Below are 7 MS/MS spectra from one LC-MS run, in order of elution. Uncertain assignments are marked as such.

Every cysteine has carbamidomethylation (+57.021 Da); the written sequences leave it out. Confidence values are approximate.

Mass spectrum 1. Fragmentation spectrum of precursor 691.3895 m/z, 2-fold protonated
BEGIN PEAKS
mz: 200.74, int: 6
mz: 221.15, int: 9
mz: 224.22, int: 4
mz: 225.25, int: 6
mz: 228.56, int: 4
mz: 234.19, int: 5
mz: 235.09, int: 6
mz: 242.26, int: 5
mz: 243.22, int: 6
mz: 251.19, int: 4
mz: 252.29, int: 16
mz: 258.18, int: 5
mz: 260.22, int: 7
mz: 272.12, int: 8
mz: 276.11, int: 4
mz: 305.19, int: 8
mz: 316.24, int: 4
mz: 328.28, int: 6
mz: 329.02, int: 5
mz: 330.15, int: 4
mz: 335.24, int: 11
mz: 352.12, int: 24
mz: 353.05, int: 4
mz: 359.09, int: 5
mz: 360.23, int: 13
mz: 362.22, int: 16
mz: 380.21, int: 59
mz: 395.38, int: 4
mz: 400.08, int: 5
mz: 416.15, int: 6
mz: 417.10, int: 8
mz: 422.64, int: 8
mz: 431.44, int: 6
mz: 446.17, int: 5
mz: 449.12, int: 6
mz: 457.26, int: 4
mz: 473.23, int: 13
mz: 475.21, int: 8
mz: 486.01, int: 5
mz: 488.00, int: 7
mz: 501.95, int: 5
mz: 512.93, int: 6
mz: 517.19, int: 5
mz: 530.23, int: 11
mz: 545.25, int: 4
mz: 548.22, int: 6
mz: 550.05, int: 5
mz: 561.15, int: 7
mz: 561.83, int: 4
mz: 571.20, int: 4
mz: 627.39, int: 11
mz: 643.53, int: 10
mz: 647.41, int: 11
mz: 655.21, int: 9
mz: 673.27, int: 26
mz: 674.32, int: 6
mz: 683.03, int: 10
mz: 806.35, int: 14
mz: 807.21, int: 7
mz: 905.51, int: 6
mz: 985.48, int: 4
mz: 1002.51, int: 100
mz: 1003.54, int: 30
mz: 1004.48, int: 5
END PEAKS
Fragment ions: 243.22 b3+, 272.12 y2-NH3+, 352.12 a4+, 362.22 b4-H2O+, 380.21 b4+, 400.08 y3-NH3+, 417.10 y3+, 449.12 a5+, 530.23 y4+, 627.39 y11++, 643.53 y5+, 806.35 y6+, 807.21 y6+ isotope, 905.51 y7+, 985.48 y8-NH3+, 1002.51 y8+, 1003.54 y8+ isotope
Best match: KGGHPVYLIQNR (99%)
Modifications: none | Formula: C62H100N20O16 | Share of listed intensity explained: 50% | From protein: Sporulation protein YpeB (ypeB, P38490) | Location: 274-285

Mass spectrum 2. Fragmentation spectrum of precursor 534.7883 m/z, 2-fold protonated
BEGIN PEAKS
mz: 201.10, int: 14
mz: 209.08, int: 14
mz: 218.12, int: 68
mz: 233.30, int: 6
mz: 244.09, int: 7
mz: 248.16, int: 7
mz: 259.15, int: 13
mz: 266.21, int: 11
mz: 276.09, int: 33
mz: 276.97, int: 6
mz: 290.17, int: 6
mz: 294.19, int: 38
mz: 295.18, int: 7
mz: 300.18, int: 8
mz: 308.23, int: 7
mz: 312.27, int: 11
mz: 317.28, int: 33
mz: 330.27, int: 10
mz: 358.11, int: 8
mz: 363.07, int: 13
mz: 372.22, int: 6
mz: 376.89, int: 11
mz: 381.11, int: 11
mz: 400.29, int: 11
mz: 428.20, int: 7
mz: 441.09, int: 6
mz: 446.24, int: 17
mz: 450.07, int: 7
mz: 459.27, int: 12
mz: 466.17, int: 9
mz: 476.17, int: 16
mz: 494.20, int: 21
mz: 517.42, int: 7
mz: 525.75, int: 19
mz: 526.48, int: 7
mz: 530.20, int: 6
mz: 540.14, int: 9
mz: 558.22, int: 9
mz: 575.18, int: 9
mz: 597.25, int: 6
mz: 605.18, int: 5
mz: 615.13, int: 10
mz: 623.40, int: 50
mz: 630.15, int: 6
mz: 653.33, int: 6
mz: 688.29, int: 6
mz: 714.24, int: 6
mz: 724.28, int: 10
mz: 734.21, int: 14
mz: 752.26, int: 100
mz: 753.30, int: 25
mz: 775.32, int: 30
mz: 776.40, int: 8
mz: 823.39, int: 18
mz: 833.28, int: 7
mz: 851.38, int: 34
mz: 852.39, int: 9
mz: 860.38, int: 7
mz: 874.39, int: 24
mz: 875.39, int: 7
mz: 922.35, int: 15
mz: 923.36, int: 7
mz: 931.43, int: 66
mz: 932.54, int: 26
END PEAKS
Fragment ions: 201.10 y2-NH3+, 218.12 y2+, 266.21 a3+, 276.09 b3-H2O+, 294.19 b3+, 300.18 y3-NH3+, 312.27 b6++, 317.28 y3+, 363.07 b4-H2O+, 381.11 b4+, 428.20 y4-H2O+, 446.24 y4+, 466.17 y9++ or a5+, 476.17 b5-H2O+, 494.20 b5+, 525.75 precursor-H2O++, 558.22 y5-NH3+, 575.18 y5+, 605.18 b6-H2O+, 623.40 b6+, 688.29 y6+, 724.28 a7+, 734.21 b7-H2O+, 752.26 b7+, 753.30 b7+ isotope, 775.32 y7+, 776.40 y7+ isotope, 823.39 a8+, 833.28 b8-H2O+, 851.38 b8+, 852.39 b8+ isotope, 874.39 y8+, 875.39 y8+ isotope, 922.35 b9+, 923.36 b9+ isotope, 931.43 y9+, 932.54 y9+ isotope
Best match: HGVSLEEVAK (99%)
Modifications: none | Formula: C46H77N13O16 | Share of listed intensity explained: 79% | From protein: Asparagine synthetase [glutamine-hydrolyzing] 2 (asnH, P42113) | Location: 714-723

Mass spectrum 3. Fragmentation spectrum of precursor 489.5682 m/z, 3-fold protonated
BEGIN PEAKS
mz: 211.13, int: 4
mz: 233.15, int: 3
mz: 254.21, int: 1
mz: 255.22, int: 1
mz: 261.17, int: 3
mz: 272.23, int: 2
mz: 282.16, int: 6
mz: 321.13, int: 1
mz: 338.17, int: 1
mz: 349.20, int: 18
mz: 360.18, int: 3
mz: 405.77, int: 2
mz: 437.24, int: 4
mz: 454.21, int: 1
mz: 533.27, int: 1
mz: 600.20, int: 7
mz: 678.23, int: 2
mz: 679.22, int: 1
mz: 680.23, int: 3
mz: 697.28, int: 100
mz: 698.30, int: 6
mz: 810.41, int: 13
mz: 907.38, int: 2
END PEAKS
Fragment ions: 360.18 y3-NH3+, 533.27 y5+
Best match: ATCFGPAGATGVMAR (60%)

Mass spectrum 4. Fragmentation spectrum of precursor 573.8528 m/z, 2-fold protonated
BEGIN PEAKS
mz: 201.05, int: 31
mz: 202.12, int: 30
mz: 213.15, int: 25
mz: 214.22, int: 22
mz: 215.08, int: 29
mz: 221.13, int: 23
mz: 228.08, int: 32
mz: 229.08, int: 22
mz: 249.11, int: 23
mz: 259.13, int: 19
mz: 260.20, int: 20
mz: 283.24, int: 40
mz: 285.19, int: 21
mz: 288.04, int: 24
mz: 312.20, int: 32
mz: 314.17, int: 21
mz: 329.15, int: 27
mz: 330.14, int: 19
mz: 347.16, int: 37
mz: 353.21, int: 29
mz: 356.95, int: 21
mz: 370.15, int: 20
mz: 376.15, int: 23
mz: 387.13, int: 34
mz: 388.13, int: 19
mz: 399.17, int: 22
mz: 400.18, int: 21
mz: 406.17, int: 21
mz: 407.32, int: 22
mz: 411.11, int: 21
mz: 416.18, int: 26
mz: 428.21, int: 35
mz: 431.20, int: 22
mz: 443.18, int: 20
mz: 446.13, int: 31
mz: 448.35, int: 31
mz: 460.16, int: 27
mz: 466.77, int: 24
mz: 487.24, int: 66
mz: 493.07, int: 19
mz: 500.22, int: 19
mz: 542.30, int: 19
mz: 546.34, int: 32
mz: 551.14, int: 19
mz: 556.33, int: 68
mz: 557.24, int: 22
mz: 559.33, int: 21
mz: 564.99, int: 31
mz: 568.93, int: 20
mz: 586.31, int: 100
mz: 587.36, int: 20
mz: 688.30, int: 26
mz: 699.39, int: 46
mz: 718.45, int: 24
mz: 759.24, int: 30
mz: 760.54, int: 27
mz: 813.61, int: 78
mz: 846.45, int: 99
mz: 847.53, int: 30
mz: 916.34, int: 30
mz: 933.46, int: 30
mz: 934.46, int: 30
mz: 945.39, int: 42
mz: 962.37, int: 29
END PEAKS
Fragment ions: 221.13 b2+, 399.17 y3-NH3+, 407.32 y7++, 416.18 y3+, 431.20 b4-NH3+, 487.24 y4+, 564.99 precursor-H2O++, 586.31 y5+, 587.36 y5+ isotope, 699.39 y6+, 813.61 y7+
Best match: YGINIVAIKR (98%)
Modifications: none | Formula: C53H91N15O13 | Share of listed intensity explained: 23% | From protein: Ktr system potassium uptake protein C (ktrC, P39760) | Location: 172-181

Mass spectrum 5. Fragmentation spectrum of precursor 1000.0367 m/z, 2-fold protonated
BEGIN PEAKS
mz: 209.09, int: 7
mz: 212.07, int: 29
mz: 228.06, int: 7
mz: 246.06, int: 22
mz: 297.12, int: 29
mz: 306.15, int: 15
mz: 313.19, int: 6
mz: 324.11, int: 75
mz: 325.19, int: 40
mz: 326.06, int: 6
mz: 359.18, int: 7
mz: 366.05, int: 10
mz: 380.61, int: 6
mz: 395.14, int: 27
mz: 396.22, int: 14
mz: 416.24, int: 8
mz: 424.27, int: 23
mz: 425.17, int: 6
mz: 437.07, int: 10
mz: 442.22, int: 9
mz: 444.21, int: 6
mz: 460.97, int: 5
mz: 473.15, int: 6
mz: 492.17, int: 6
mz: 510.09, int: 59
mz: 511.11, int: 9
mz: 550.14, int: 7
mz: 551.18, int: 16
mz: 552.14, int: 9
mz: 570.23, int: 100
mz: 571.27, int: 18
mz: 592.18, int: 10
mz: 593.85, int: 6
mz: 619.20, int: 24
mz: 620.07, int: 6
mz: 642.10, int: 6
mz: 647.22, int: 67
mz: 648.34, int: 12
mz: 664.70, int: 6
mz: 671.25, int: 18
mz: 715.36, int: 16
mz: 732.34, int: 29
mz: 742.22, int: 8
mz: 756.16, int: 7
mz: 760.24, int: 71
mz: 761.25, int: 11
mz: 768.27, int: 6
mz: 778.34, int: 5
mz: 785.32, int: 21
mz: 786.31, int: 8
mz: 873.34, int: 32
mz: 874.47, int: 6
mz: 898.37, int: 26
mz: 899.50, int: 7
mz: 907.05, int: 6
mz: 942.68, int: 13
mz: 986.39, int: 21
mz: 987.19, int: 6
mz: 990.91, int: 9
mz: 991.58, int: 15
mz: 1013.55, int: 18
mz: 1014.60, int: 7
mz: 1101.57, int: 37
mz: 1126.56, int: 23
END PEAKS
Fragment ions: 228.06 y2-H2O+, 246.06 y2+, 306.15 b3-H2O+, 324.11 b3+, 359.18 y3+, 395.14 b4+, 416.24 y4+, 473.15 y5+, 492.17 b5-H2O+, 510.09 b5+, 511.11 b5+ isotope, 551.18 b10++, 570.23 y6+, 571.27 y6+ isotope, 619.20 a6+, 647.22 b6+, 648.34 b6+ isotope, 664.70 b12++, 671.25 y7+, 715.36 b13++, 732.34 a7+, 742.22 b7-H2O+, 760.24 b7+, 761.25 b7+ isotope, 768.27 y8-NH3+, 785.32 y8+, 786.31 y8+ isotope, 873.34 b8+, 874.47 b8+ isotope, 898.37 y9+, 899.50 y9+ isotope, 907.05 y17++, 942.68 y18++, 986.39 b9+, 990.91 precursor-H2O++, 1013.55 y10+, 1014.60 y10+ isotope, 1101.57 b10+, 1126.56 y11+
Best match: DAHADHIILDINTPGGLVK (99%)
Modifications: none | Formula: C88H143N25O28 | Share of listed intensity explained: 76% | From protein: Membrane protein NfeD1b (nfeD1, P54465) | Location: 59-77

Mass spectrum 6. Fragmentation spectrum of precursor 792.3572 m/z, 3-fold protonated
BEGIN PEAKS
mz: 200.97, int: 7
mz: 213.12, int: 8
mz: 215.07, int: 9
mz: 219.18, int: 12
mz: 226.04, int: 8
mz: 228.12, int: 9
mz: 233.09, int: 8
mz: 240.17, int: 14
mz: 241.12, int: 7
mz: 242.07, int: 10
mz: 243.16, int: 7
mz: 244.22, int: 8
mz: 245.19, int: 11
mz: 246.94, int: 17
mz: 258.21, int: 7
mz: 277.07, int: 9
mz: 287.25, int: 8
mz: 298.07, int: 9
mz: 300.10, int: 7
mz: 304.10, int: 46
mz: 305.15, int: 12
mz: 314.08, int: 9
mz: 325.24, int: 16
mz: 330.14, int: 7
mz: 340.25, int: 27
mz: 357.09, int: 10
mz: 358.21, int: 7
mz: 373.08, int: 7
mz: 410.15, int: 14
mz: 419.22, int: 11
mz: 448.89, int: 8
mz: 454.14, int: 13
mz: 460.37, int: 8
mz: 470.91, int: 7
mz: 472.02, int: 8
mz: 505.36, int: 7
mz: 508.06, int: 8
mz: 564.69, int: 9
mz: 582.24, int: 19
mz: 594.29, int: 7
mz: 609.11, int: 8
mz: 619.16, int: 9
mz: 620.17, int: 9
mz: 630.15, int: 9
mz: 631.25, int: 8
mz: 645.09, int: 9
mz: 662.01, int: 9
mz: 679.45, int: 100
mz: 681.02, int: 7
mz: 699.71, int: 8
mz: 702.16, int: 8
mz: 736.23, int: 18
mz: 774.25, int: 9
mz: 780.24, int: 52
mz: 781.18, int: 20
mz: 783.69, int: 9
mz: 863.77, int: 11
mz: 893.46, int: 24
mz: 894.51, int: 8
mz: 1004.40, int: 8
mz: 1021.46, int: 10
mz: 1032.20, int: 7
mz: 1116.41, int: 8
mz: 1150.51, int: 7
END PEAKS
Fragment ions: 219.18 a2+, 246.94 b2+, 304.10 y2+, 340.25 y5++, 410.15 b3+, 419.22 y3+, 582.24 y4+, 620.17 b5+, 679.45 y5+, 780.24 y6+, 781.18 y6+ isotope, 893.46 y7+, 894.51 y7+ isotope, 1004.40 y8-NH3+, 1021.46 y8+, 1150.51 y9+
Best match: MDYPLNEQSFEQITPYDER (99%)
Modifications: none | Formula: C104H151N25O37S | Share of listed intensity explained: 47% | From protein: Spore coat protein T (cotT, P11863) | Location: 1-19

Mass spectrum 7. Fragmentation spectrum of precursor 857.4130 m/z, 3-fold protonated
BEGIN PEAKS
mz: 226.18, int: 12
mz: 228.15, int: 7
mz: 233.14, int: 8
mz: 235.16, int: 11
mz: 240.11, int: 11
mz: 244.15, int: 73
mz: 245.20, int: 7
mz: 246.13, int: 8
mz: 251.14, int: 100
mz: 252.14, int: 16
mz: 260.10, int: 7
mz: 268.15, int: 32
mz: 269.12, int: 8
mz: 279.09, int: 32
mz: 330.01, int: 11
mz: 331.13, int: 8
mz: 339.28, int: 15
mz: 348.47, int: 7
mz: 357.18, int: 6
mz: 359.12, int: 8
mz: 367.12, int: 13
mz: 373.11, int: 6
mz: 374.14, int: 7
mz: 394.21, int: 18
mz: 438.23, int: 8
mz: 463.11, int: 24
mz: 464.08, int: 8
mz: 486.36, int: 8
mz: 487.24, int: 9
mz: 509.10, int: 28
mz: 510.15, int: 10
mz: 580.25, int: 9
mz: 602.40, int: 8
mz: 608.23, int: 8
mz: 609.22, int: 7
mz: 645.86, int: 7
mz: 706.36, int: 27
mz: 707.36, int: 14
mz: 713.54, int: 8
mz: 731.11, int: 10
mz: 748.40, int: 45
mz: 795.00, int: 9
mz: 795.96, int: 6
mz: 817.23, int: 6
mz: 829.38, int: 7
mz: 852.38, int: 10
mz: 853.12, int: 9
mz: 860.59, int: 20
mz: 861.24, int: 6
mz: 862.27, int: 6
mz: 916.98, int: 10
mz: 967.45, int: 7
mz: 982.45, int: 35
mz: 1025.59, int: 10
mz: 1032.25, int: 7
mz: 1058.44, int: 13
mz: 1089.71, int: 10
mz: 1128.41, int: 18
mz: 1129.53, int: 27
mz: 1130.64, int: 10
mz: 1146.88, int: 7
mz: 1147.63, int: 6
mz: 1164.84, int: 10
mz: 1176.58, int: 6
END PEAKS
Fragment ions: 226.18 y2-H2O+, 244.15 y2+, 251.14 a2+, 279.09 b2+, 359.12 y3+, 394.21 b3+, 509.10 b4+, 510.15 b4+ isotope, 580.25 a5+, 608.23 b5+, 645.86 y11++, 706.36 y6+, 707.36 y6+ isotope, 852.38 y15++, 916.98 y16++, 982.45 y17++
Best match: DYDDVMQAVDEAIKRDPHIDPK (99%)
Modifications: none | Formula: C110H172N30O39S | Share of listed intensity explained: 43% | From protein: Uncharacterized peptidase YuxL (yuxL, P39839) | Location: 489-510

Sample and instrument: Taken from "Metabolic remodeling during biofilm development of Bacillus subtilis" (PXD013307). Sample: Bacillus subtilis subsp. subtilis NCIB 3610 = ATCC 6051 = DSM 10. Cell pellets lysed in 6 M guanidine HCl with heating, methanol precipitation, reduction/alkylation (TCEP/CAA) in urea, overnight trypsin digestion, Strata-X desalting; peptides analysed by nanoLC-MS/MS on Orbitrap instruments. Conditions of this sample: strain: NCIB 3610; material: pellicle biofilm cells; time: 32 h. The digesting enzyme was trypsin. Precursors were fragmented using HCD. Fragment tolerance: 0.5 m/z.